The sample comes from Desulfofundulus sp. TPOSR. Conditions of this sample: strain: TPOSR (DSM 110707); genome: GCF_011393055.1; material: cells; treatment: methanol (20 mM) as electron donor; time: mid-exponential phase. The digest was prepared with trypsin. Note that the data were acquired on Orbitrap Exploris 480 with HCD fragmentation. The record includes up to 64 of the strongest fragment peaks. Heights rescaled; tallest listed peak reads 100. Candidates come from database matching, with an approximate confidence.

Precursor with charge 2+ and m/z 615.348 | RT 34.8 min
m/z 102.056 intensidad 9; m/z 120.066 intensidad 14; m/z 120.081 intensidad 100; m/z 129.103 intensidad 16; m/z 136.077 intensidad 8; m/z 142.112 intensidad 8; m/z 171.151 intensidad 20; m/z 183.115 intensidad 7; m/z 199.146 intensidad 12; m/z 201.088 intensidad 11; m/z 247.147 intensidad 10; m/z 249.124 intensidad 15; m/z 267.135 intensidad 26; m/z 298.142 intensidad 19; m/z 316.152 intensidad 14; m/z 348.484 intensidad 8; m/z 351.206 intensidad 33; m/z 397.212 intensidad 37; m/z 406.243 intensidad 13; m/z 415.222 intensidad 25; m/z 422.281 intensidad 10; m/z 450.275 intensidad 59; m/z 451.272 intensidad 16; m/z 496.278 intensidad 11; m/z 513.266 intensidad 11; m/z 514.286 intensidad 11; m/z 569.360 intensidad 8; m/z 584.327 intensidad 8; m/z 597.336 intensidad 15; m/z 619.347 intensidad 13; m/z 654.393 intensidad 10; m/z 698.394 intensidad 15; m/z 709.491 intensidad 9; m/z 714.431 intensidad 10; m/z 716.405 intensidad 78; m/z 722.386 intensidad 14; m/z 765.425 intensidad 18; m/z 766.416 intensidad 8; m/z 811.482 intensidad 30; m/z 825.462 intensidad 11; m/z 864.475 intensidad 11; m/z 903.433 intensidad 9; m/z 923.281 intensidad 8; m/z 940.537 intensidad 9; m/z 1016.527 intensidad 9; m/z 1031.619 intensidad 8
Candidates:
#1 VVDTVPPGVVFT [99%]
Mods: none | Elemental formula: C58H92N12O17 | Theoretical neutral mass: 1228.6703 Da | Share of listed intensity explained: 67% | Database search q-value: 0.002 | Precursor neutral mass: 1228.681 Da | Residues the ladder does not order: D3-T4, P7-G8
Labelled peaks:
y(1)-18: 102.056
y(1): 120.066
imm F: 120.081
a(2): 171.151
b(2): 199.146
int(VF): 247.147
y(2)-18: 249.124
y(2): 267.135
int(VDT-18): 298.142
int(VDT): 316.152
int(VPPG): 351.206
b(4)-18: 397.212
b(4): 415.222
int(PPGVV): 450.275
b(5)-18: 496.278
b(5): 514.286
y(6): 619.347
y(7)-18: 698.394
y(7): 716.405
b(8): 765.425
b(9): 864.475